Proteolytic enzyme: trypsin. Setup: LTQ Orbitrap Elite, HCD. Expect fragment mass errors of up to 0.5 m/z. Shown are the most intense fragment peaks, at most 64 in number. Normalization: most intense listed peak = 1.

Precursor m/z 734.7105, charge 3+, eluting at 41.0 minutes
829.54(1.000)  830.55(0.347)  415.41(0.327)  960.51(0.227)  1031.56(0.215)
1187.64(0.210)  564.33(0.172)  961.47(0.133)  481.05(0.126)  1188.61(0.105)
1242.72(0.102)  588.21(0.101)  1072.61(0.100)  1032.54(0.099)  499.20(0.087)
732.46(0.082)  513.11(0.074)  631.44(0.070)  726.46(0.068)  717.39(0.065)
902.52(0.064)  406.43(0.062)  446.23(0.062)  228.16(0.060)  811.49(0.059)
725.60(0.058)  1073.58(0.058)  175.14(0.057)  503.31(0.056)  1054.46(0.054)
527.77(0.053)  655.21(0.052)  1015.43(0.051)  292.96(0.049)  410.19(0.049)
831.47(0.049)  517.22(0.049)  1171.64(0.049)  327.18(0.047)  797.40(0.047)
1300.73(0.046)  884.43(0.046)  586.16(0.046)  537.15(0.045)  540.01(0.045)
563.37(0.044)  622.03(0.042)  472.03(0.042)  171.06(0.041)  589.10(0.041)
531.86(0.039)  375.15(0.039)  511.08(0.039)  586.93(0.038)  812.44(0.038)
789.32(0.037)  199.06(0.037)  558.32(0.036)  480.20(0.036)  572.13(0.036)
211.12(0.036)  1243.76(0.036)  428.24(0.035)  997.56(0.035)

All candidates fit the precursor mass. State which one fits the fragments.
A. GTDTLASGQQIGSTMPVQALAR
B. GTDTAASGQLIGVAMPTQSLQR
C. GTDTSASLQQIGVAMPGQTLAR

Option B.

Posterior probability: 99%
Peaks accounted for:
175.14	y1
375.15	b4
415.41	y7²⁺
428.24	b5-H2O
446.23	b5
481.05	y8²⁺
499.20	b6-H2O or b11-H2O²⁺
503.31	y4
517.22	b6
622.03	b14²⁺
631.44	y5
732.46	y6
789.32	b9
811.49	y7-H2O
829.54	y7
830.55	y7+i
884.43	b10-H2O
902.52	b10
960.51	y8
961.47	y8+i
997.56	b11-H2O
1031.56	y9
1032.54	y9+i
1072.61	b12
1073.58	b12+i
1171.64	b13
1187.64	y11
1188.61	y11+i
1242.72	b14
1243.76	b14+i
1300.73	y12